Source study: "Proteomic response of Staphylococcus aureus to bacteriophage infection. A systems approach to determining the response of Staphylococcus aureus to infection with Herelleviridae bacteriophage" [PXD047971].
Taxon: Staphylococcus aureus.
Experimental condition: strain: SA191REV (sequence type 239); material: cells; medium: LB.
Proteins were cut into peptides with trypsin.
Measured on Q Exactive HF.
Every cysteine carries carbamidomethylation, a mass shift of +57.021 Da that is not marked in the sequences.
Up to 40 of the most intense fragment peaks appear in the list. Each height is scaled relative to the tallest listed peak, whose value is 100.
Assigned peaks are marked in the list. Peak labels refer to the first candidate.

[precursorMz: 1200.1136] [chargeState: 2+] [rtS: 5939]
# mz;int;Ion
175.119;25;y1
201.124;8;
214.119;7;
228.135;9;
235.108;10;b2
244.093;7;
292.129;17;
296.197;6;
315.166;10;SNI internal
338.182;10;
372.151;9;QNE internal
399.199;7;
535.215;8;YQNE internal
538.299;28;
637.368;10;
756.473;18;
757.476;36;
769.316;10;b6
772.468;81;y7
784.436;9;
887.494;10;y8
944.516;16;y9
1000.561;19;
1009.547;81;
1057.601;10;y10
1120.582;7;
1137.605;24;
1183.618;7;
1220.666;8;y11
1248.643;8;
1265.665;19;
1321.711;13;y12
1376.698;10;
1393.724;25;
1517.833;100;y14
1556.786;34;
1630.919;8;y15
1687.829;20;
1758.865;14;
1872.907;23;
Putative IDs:
1. YAYQNEIPVTYLGN[Deamidated]GSNIIIR - almost certain, 99%
PTMs: deamidation on N14; Molecular formula: C109H167N27O34; Monoisotopic mass: 2398.2169 Da; Neutral mass: 2398.213 Da